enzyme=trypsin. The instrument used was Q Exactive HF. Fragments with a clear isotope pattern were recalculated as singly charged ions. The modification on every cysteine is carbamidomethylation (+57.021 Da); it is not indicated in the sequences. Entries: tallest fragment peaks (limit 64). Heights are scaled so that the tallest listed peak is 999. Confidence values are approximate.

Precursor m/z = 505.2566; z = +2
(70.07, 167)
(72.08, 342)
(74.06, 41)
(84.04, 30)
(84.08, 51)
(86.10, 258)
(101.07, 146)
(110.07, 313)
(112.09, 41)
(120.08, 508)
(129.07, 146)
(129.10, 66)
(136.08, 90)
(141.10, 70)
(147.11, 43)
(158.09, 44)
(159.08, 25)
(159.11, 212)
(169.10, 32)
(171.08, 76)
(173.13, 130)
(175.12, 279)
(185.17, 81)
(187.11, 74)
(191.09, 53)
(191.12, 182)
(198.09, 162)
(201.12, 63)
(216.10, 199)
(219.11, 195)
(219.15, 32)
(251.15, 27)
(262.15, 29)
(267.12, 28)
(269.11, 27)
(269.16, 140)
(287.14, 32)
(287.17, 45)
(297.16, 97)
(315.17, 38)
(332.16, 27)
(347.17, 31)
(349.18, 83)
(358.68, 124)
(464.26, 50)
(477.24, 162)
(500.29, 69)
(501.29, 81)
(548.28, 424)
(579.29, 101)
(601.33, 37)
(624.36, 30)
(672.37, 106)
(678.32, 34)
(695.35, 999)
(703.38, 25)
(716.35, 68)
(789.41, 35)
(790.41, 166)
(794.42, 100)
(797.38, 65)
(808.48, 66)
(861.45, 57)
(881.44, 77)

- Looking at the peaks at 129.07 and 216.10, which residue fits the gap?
  The gap amounts to 87.03; the matching residue is serine (S) at residue mass 87.03.

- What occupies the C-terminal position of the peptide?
  Arginine, i.e. R.

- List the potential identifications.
  GASVFAQSSR (99%)

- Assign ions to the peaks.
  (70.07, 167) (?)
(72.08, 342) (imm(V))
(74.06, 41) (?)
(84.04, 30) (imm(Q-NH3))
(84.08, 51) (?)
(86.10, 258) (?)
(101.07, 146) (a2)
(110.07, 313) (?)
(112.09, 41) (imm(R-NH3))
(120.08, 508) (imm(F))
(129.07, 146) (b2)
(129.10, 66) (?)
(136.08, 90) (?)
(141.10, 70) (?)
(147.11, 43) (?)
(158.09, 44) (y1-NH3)
(159.08, 25) (int. AS)
(159.11, 212) (int. SV-CO)
(169.10, 32) (int. SV-H2O)
(171.08, 76) (?)
(173.13, 130) (?)
(175.12, 279) (y1)
(185.17, 81) (?)
(187.11, 74) (int. SV)
(191.09, 53) (?)
(191.12, 182) (int. FA-CO)
(198.09, 162) (b3-H2O)
(201.12, 63) (?)
(216.10, 199) (b3)
(219.11, 195) (int. FA)
(219.15, 32) (?)
(251.15, 27) (?)
(262.15, 29) (y2)
(267.12, 28) (?)
(269.11, 27) (?)
(269.16, 140) (?)
(287.14, 32) (int. AQS)
(287.17, 45) (a4)
(297.16, 97) (b4-H2O)
(315.17, 38) (b4)
(332.16, 27) (y3-NH3)
(347.17, 31) (int. FAQ)
(349.18, 83) (y3)
(358.68, 124) (?)
(464.26, 50) (?)
(477.24, 162) (y4)
(500.29, 69) (?)
(501.29, 81) (?)
(548.28, 424) (y5)
(579.29, 101) (?)
(601.33, 37) (?)
(624.36, 30) (?)
(672.37, 106) (?)
(678.32, 34) (y6-NH3)
(695.35, 999) (y6)
(703.38, 25) (?)
(716.35, 68) (?)
(789.41, 35) (?)
(790.41, 166) (?)
(794.42, 100) (y7)
(797.38, 65) (?)
(808.48, 66) (?)
(861.45, 57) (?)
(881.44, 77) (y8)

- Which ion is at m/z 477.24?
  Ion y4 is the peak at m/z 477.24: the last 4 residues (QSSR), charge 1+.